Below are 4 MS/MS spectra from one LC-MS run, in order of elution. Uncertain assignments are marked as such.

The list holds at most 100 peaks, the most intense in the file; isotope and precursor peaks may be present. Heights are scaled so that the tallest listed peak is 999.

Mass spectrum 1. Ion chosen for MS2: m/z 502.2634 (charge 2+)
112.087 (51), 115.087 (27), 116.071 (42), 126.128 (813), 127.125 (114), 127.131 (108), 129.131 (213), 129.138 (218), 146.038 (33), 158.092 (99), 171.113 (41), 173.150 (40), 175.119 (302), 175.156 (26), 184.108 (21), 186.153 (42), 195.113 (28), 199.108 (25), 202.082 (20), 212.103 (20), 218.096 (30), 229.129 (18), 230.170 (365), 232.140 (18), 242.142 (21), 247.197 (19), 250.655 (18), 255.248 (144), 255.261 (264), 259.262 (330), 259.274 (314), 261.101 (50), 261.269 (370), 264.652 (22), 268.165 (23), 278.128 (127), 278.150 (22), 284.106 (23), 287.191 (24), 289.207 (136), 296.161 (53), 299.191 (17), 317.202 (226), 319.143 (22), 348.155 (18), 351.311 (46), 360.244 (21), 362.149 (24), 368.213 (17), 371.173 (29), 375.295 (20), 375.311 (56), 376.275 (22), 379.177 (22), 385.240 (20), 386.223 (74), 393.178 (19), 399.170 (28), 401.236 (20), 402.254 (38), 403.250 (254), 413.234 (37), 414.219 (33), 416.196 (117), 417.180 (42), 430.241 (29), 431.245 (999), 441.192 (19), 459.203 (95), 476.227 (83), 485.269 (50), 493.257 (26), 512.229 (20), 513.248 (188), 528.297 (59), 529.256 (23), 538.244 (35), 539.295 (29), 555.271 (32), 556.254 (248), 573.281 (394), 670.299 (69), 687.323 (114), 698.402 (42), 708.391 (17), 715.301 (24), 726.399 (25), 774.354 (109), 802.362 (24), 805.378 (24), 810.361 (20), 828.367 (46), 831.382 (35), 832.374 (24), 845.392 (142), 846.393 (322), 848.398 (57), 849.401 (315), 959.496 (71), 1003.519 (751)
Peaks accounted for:
y(1) +R: 175.119
y(2) +C: 278.128
y(3) +T: 379.177
y(4) +P: 476.227
y(5) +P: 573.281
y(6) +N: 687.323
b(1) +[+229.1629]-S: 317.202
b(2) +N: 431.245
b(3) +P: 528.297
b(5) +PT: 726.399
y(1)-NH3: 158.092
y(2)-NH3: 261.101
y(3)-NH3: 362.149
y(4)-NH3: 459.203
y(5)-H2O: 555.271
y(5)-NH3: 556.254
y(6)-NH3: 670.299
b(2)-H2O: 413.234
b(2)-NH3: 414.219
b(5)-H2O: 708.391
a(1): 289.207
a(2): 403.250
a(5): 698.402
p-H2O 2+: 493.257
p: 1003.519
internal PPT-H2O: 278.150
internal PPT: 296.161
internal PPTC: 399.170
immonium R-NH3: 112.087
tag ion: 230.170
tag reporter: 126.128
tag reporter: 127.125
tag reporter: 127.131
tag reporter: 129.131
tag reporter: 129.138
Hits: {"[+229.1629]-SNPPTCR": 0.90}

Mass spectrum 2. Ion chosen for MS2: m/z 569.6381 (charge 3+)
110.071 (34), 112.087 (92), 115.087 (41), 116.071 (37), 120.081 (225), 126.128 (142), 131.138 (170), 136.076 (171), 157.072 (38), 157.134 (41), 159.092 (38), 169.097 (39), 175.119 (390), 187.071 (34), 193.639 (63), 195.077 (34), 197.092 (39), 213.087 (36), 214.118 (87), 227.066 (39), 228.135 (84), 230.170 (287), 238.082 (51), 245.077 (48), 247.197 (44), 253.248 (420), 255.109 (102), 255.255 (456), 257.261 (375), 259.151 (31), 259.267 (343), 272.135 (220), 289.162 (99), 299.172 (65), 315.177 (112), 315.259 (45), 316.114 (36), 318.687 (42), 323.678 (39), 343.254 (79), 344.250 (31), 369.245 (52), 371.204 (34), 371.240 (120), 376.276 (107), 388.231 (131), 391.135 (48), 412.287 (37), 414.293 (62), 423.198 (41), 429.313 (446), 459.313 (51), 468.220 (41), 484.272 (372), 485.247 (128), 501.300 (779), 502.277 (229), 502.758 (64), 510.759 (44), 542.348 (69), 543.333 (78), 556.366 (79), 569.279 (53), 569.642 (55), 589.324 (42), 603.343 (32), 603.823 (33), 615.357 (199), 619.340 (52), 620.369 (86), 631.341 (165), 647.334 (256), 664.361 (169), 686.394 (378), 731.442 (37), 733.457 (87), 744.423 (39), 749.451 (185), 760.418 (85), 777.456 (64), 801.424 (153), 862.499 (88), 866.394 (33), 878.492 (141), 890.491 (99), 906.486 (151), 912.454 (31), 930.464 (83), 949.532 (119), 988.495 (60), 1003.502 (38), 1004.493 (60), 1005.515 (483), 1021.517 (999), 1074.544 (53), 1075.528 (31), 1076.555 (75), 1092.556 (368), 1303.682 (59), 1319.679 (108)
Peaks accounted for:
y(1) +R: 175.119
y(2) +N: 289.162
y(3) +V: 388.231
y(4) +N: 502.277
y(5) +L: 615.357
y(6) +A: 686.394
y(7) +D: 801.424
y(8) +E: 930.464
b(1) 2+ +[+229.1629]-R: 193.639
b(2) +D: 501.300
b(3) +Y: 664.361
b(5) +LE: 906.486
b(6) +D: 1021.517
b(7) +A: 1092.556
b(9) +LN: 1319.679
y(2)-NH3: 272.135
y(3)-NH3: 371.204
y(4)-NH3: 485.247
y(8)-H2O: 912.454
b(2)-NH3: 484.272
b(3)-NH3: 647.334
b(3)-H2O 2+: 323.678
b(4)-NH3: 760.418
b(6)-H2O: 1003.502
b(6)-NH3: 1004.493
b(7)-H2O: 1074.544
b(7)-NH3: 1075.528
a(5): 878.492
p 3+: 569.642
internal DA: 187.071
internal NV: 214.118
internal ED-H2O: 227.066
internal LN: 228.135
internal ED: 245.077
internal ALN: 299.172
internal EDA: 316.114
immonium R-NH3: 112.087
immonium Y: 136.076
tag ion: 230.170
tag reporter: 126.128
tag reporter: 131.138
Hits: {"[+229.1629]-RDYLEDALNVNR": 0.75}

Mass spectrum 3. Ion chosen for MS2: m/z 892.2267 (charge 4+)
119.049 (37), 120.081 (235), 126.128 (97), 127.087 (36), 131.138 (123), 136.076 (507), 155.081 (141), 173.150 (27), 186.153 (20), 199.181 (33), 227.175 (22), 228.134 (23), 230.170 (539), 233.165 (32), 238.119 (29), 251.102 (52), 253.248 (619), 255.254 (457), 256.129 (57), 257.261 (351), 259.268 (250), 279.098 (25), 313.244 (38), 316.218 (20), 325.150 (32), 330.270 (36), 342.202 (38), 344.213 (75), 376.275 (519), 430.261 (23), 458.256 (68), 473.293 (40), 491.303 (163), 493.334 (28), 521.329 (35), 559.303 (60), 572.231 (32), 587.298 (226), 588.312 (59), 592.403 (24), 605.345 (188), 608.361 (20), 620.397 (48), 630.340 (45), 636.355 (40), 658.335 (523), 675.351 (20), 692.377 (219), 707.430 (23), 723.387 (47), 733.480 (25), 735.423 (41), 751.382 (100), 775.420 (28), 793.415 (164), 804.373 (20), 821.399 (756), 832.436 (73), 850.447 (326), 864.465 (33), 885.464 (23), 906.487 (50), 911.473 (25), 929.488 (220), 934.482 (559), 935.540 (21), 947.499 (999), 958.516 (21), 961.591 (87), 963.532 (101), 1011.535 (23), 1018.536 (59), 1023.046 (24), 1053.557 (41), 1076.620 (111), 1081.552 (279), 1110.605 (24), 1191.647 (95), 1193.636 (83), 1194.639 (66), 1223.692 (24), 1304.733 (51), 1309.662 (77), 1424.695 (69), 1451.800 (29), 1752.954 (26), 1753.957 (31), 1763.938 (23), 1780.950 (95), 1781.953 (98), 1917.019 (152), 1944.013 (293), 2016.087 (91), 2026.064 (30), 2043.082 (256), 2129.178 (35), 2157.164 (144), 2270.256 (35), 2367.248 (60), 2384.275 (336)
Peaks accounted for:
y(1) +K[+229.1629]: 376.275
y(2) +D: 491.303
y(3) +N: 605.345
y(4) +S: 692.377
y(6) +GT: 850.447
y(7) +P: 947.499
y(8) +A: 1018.536
b(1) +[+229.1629]-N: 344.213
b(2) +N: 458.256
b(3) +E: 587.298
b(4) +A: 658.335
b(5) +Y: 821.399
b(6) +L: 934.482
b(7) +F: 1081.552
b(9) +IN[+0.9840]: 1309.662
b(10) +D: 1424.695
b(14): 2157.164
b(15) +L: 2270.256
y(2)-H2O: 473.293
y(4)-NH3: 675.351
y(5)-H2O: 775.420
y(6)-H2O: 832.436
y(7)-H2O: 929.488
b(5)-NH3: 804.373
b(11)-H2O: 1763.938
b(13)-H2O: 2026.064
b(16)-H2O: 2367.248
a(1): 316.218
a(2): 430.261
a(3): 559.303
a(4): 630.340
a(6): 906.487
a(7): 1053.557
a(14): 2129.178
internal PG-CO: 127.087
internal PG: 155.081
internal LL-CO: 199.181
internal LL: 227.175
internal PGT-H2O: 238.119
internal DY-CO: 251.102
internal PGT: 256.129
internal DY: 279.098
internal LLD: 342.202
internal K[+229.1629]Y-CO: 493.334
internal K[+229.1629]Y: 521.329
internal PGTSND: 572.231
internal K[+229.1629]YV: 620.397
internal DK[+229.1629]Y: 636.355
internal K[+229.1629]YVL: 733.480
internal DK[+229.1629]YV: 735.423
internal N[+0.9840]DK[+229.1629]Y: 751.382
immonium F: 120.081
immonium Y: 136.076
tag ion: 230.170
tag reporter: 126.128
tag reporter: 131.138
Hits: {"[+229.1629]-NNEAYLFIN[+0.9840]DK[+229.1629]YVLLDYAPGTSNDK[+229.1629]": 0.60, "[+229.1629]-NNEAYLFINDK[+229.1629]YVLLDYAPGTSNDK[+229.1629] at M+1": 0.30}
Either deamidation, or the instrument picked a heavier isotope.

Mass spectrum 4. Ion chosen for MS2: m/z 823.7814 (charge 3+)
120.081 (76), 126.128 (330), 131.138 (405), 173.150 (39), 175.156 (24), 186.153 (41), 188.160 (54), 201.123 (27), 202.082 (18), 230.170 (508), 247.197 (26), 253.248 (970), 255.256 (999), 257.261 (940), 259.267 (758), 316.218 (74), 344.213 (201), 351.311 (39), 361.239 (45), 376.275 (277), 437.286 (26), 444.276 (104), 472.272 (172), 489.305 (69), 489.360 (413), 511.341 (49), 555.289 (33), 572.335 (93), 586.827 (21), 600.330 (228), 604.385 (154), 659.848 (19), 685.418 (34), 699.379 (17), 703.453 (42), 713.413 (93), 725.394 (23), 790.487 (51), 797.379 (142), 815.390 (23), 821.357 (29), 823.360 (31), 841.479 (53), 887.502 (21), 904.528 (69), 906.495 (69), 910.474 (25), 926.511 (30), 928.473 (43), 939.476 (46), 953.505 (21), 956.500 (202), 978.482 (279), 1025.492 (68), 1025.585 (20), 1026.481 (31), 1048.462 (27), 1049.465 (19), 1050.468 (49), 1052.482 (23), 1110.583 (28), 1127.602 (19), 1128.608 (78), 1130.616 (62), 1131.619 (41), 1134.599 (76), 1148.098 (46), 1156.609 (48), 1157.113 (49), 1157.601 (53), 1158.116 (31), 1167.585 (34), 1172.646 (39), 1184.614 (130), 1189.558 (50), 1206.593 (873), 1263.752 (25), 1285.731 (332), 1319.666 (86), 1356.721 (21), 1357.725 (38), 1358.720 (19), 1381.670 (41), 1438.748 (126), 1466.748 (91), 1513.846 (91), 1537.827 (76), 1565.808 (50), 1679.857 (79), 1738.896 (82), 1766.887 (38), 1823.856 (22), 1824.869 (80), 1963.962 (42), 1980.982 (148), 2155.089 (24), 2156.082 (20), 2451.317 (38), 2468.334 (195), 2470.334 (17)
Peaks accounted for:
y(1) +K[+229.1629]: 376.275
y(2) +L: 489.360
y(3) +D: 604.385
y(4) +V: 703.453
y(5) +S: 790.487
y(6) +N: 904.528
y(9) +LFV: 1263.752
y(11) +LD[+21.9819]: 1513.846
b(1) +[+229.1629]-N: 344.213
b(2) +Q: 472.272
b(3) +Q: 600.330
b(4) +L: 713.413
b(5) +Q: 841.479
b(6) +D: 956.500
b(8) +LD[+21.9819]: 1206.593
b(9) +L: 1319.666
b(10) +F: 1466.748
b(11) +V: 1565.808
b(12) +N: 1679.857
b(13) +S: 1766.887
b(15) +VD: 1980.982
y(6)-NH3: 887.502
y(14)-H2O 2+: 926.511
b(6)-NH3: 939.476
b(8)-NH3: 1189.558
b(15)-NH3: 1963.962
a(1): 316.218
a(2): 444.276
a(3): 572.335
a(4): 685.418
a(10): 1438.748
a(11): 1537.827
a(13): 1738.896
immonium F: 120.081
tag ion: 230.170
tag reporter: 126.128
tag reporter: 131.138
Hits: {"[+229.1629]-NQQLQDLDLFVNSVDLK[+229.1629] plus a sodium ion in place of a proton (+21.982 Da), site not determined": 0.45, "[+229.1629]-NQQLQDLDIFVNSVDIK[+229.1629] and a sodium ion in place of a proton (+21.982 Da), position not fixed by the fragments": 0.45}
The I/L forms fit the peaks equally well.

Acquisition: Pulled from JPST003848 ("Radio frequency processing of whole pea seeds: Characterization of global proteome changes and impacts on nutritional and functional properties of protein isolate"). The biological material was derived from Lathyrus oleraceus subsp. oleraceus. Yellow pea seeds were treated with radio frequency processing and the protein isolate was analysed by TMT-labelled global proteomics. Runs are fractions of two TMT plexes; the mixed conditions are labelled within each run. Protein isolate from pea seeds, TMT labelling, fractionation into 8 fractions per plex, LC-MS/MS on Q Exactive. Conditions of this sample: material: seed protein isolate. The peptides come from proteins digested with trypsin. For these measurements the instrument was Q Exactive.